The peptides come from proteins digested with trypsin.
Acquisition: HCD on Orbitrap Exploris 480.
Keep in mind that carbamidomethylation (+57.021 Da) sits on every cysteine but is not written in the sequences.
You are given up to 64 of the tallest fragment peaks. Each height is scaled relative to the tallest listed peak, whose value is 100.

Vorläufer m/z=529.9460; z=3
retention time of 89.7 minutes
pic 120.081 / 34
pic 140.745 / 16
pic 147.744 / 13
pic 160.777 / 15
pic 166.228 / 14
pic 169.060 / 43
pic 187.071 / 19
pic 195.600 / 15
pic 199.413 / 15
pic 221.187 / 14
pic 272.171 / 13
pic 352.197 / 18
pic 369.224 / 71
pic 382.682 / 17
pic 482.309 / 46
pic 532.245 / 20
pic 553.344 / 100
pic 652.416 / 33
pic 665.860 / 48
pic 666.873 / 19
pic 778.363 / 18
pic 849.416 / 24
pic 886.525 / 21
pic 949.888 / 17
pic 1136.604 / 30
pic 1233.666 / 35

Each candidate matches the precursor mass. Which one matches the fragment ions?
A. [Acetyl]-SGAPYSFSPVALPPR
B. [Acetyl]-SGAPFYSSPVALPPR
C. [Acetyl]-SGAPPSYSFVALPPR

Option C. Matched ions (b and y): 8 for A, 8 for B and 10 for C.

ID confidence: 0.99
Peak assignments: 272.171 [y2 +PR]; 369.224 [y3 +P]; 482.309 [y4 +L]; 553.344 [y5 +A]; 652.416 [y6 +V]; 886.525 [y8 +SF]; 1136.604 [y10 +SY]; 1233.666 [y11 +P]; 665.860 [y12 2+ +P]; 187.071 [b2 +[Acetyl]-SG]; 352.197 [y3-NH3]; 169.060 [b2-H2O]; 120.081 [imm F]